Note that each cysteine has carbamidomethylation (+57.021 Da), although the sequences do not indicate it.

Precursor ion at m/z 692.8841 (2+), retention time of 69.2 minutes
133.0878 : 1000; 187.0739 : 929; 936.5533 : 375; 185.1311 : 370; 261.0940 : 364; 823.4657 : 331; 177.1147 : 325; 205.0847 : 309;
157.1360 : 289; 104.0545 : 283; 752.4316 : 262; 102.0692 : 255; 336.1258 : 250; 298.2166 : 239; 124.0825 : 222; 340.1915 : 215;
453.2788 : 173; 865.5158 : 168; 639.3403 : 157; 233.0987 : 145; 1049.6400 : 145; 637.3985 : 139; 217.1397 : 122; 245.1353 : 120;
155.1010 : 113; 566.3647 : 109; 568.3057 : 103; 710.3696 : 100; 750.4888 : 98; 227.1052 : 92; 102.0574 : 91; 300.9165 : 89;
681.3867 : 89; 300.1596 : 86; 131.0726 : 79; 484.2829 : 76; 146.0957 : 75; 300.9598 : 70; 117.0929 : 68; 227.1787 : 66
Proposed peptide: ALLADPELLLMEG
P(correct): 99%
Alternative assignments: none found
PTMs: none; Formula: C62H105N13O20S; Calculated mass: 1383.7320 Da; Mass error: +15.7 ppm; Neutral mass: 1383.754 Da; Residues whose order the peaks leave open: A1-L2, A4-D5, P6-L8, E12-G13
Matched peaks:
133.0878 : 1000 <unknown>; 187.0739 : 929 <y_2-H2O+>; 936.5533 : 375 <b_9+>; 185.1311 : 370 <b_2+>; 261.0940 : 364 <internal-ME>; 823.4657 : 331 <b_8+>; 177.1147 : 325 <unknown>; 205.0847 : 309 <y_2+>;
157.1360 : 289 <a_2+>; 104.0545 : 283 <imm(M)>; 752.4316 : 262 <unknown>; 102.0692 : 255 <unknown>; 336.1258 : 250 <y_3+>; 298.2166 : 239 <b_3+>; 124.0825 : 222 <unknown>; 340.1915 : 215 <internal-PEL>;
453.2788 : 173 <internal-PELL>; 865.5158 : 168 <unknown>; 639.3403 : 157 <unknown>; 233.0987 : 145 <internal-ME-CO>; 1049.6400 : 145 <b_10+>; 637.3985 : 139 <unknown>; 217.1397 : 122 <internal-LM-CO>; 245.1353 : 120 <internal-LM>;
155.1010 : 113 <unknown>; 566.3647 : 109 <internal-PELLL>; 568.3057 : 103 <unknown>; 710.3696 : 100 <unknown>; 750.4888 : 98 <unknown>; 227.1052 : 92 <internal-PE>; 102.0574 : 91 <imm(E)>; 300.9165 : 89 <unknown>;
681.3867 : 89 <unknown>; 300.1596 : 86 <internal-LAD>; 131.0726 : 79 <unknown>; 484.2829 : 76 <b_5+>; 146.0957 : 75 <unknown>; 300.9598 : 70 <unknown>; 117.0929 : 68 <unknown>; 227.1787 : 66 <internal-LL>

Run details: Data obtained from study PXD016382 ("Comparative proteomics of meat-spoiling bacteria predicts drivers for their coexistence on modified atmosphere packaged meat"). Experimental condition: material: bacterial cells; medium: meat simulation medium; time: exponential growth phase. Cleavage enzyme: trypsin. Run on Q Exactive HF-X, fragmented with HCD.